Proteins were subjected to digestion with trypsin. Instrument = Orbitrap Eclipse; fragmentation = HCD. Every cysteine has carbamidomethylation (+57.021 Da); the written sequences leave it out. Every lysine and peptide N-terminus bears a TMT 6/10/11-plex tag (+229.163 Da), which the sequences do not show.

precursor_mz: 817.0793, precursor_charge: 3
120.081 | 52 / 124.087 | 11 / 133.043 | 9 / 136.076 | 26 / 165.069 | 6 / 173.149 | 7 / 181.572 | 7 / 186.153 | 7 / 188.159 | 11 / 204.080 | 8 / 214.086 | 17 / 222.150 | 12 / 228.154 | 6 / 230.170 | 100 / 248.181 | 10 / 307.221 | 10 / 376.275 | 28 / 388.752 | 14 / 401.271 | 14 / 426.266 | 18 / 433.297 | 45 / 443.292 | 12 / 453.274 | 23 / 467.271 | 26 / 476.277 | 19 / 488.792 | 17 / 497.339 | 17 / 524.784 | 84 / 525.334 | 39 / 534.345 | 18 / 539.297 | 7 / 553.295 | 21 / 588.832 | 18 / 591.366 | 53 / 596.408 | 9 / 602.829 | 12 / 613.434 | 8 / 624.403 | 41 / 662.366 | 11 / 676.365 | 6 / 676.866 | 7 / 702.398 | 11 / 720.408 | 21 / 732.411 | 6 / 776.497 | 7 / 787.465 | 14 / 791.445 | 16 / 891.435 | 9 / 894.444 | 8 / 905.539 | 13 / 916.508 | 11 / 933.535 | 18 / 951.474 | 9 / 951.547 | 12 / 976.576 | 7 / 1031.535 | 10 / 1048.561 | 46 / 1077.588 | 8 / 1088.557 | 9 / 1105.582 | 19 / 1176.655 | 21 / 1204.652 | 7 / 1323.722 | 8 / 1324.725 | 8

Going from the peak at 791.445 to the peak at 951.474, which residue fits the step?
Gap 160.029: cysteine (C) with carbamidomethylation, residue mass 160.031.

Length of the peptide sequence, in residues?
18 amino acid residues.

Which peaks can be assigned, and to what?
- 376.275: y1 +K
- 433.297: y2 +G
- 534.345: y3 +T
- 591.366: y4 +G
- 720.408: y5 +E
- 791.445: y6 +A
- 951.474: y7 +C
- 443.292: b2 +GR
- 222.150: b2++
- 933.535: b6
- 467.271: b6++
- 1048.561: b7 +N[Deamidated]
- 524.784: b7++
- 1105.582: b8 +G
- 553.295: b8++
- 1204.652: b9 +V
- 602.829: b9++
- 676.365: b10++ +F
- 702.398: y5-H2O
- 426.266: b2-NH3
- 525.334: b3-NH3
- 624.403: b4-NH3
- 787.465: b5-NH3
- 916.508: b6-NH3
- 1031.535: b7-NH3
- 1088.557: b8-NH3
- 905.539: a6
- 1077.588: a8
- 1176.655: a9
- 120.081: imm F
- 133.043: imm C(cam)
- 136.076: imm Y
- 230.170: cleaved tag
- 676.866: b10++ isotope

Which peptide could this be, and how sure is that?
GRVVYEN[Deamidated]GVFM[Oxidation]CAEGTGK (confidence 99%)

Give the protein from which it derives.
Dihydropyrimidinase-related protein 5 (Dpysl5, Q9EQF6), residues 443 to 460.

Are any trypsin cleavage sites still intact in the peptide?
Cleavage was missed after R2, for a total of 1.

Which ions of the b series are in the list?
b2, b6, b7, b8, b9 and b10.

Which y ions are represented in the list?
y1, y2, y3, y4, y5, y6 and y7.